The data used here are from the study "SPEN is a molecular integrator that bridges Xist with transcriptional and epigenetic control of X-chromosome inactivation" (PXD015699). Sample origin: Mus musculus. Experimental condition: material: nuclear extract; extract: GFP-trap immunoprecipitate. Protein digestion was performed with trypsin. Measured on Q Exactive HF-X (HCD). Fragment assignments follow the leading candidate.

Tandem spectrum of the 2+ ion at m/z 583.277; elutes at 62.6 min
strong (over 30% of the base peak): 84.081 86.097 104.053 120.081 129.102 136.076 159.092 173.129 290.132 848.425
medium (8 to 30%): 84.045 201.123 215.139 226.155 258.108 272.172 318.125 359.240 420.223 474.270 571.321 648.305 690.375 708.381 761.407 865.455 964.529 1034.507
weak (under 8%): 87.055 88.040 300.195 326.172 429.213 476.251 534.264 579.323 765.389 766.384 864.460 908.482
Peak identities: 420.22 -> y3 +WSK; 534.26 -> y4 +N; 648.31 -> y5 +N; 761.41 -> y6 +L; 848.43 -> y7 +S; 1034.51 -> y8 +W; 318.13 -> b2 +MW; 129.10 -> y1-H2O; 290.13 -> a2; 173.13 -> int. SL-CO; 201.12 -> int. SL; 84.08 -> imm(K-NH3); 86.10 -> imm(L/I); 87.06 -> imm(N); 104.05 -> imm(M); 159.09 -> imm(W)
Putative peptide: MWSLNNWSK, 0.99
Mods: none
Elemental formula: C53H76N14O14S
Bonds covered: 6 of 8
Source protein: U3 small nucleolar RNA-associated protein 25 homolog (Utp25, Q8BTT6)
Protein's organism: Mus musculus